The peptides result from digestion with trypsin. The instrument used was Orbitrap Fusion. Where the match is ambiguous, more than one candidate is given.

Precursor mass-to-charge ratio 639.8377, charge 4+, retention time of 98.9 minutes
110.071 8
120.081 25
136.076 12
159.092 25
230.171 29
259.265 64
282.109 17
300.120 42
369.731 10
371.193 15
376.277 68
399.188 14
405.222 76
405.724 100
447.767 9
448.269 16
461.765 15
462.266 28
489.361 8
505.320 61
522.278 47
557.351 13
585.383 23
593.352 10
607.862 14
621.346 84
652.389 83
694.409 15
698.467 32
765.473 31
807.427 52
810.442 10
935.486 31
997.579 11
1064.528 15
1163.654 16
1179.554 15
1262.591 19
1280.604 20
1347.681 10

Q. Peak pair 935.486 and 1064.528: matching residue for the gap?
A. The gap equals 129.042 and corresponds to glutamate (E), which has a residue mass of 129.043.

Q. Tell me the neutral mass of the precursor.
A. The expression (m/z − 1.00728) × 4 evaluates to 2555.322 Da.

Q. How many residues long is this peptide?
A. The peptide has 17 residues.

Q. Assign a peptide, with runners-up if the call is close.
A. [+229.1629]-YEVWQEDTLPSDVLFEK[+229.1629]
Est. probability: 0.99
Alternative assignments: n/a

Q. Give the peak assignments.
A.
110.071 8 unassigned
120.081 25 imm(F)
136.076 12 imm(Y)
159.092 25 imm(W)
230.171 29 intact tag
259.265 64 unassigned
282.109 17 internal-PSD-18
300.120 42 internal-PSD
369.731 10 unassigned
371.193 15 unassigned
376.277 68 y1
399.188 14 internal-PSDV
405.222 76 unassigned
405.724 100 unassigned
447.767 9 unassigned
448.269 16 unassigned
461.765 15 unassigned
462.266 28 unassigned
489.361 8 unassigned
505.320 61 y2
522.278 47 b2
557.351 13 unassigned
585.383 23 unassigned
593.352 10 a3
607.862 14 unassigned
621.346 84 b3
652.389 83 y3
694.409 15 unassigned
698.467 32 unassigned
765.473 31 y4
807.427 52 b4
810.442 10 unassigned
935.486 31 b5
997.579 11 unassigned
1064.528 15 b6
1163.654 16 y8
1179.554 15 b7
1262.591 19 b8-18
1280.604 20 b8
1347.681 10 unassigned

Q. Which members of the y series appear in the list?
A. y1, y2, y3, y4 and y8.